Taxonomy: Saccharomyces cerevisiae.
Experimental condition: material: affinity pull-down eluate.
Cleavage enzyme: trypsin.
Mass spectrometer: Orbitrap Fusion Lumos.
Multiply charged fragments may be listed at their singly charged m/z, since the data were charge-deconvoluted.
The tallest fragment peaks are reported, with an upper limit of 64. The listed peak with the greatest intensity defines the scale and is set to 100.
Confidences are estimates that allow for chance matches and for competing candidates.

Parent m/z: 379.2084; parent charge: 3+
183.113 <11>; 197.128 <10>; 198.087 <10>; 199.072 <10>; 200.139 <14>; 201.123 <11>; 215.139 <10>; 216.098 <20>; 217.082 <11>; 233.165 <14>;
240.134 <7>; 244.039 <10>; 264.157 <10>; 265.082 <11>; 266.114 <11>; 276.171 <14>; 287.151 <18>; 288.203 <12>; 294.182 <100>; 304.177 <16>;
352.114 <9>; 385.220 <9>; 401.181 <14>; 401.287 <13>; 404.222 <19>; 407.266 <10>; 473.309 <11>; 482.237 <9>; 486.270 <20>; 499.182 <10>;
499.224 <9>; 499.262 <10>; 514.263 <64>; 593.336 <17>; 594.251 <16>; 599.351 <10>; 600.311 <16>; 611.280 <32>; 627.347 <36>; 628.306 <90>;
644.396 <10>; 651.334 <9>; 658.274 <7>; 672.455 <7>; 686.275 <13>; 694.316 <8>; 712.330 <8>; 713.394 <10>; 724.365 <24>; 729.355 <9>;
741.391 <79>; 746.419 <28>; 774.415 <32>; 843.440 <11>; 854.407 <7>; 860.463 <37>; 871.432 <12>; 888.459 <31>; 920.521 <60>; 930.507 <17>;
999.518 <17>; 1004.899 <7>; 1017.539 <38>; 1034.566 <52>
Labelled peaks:
294.182,y2
407.266,y3
651.334,y5
404.222,y6^2
920.521,y7
1034.566,y8
216.098,b2
600.311,b5
729.355,b6
276.171,y2-H2O
1017.539,y8-NH3
198.087,b2-H2O
199.072,b2-NH3
712.330,b6-NH3
385.220,IRD internal
401.181,RDE internal
499.262,NIRD internal
514.263,IRDE internal
Top candidate: TNIRDEIFK (99%)
Mods: none | Chemical formula: C50H82N14O16 | Calculated monoisotopic mass: 1134.6033 Da | Error: +0.0 ppm | Matched intensity: 37% | Bond coverage: 7 of 8 | Organism: Saccharomyces cerevisiae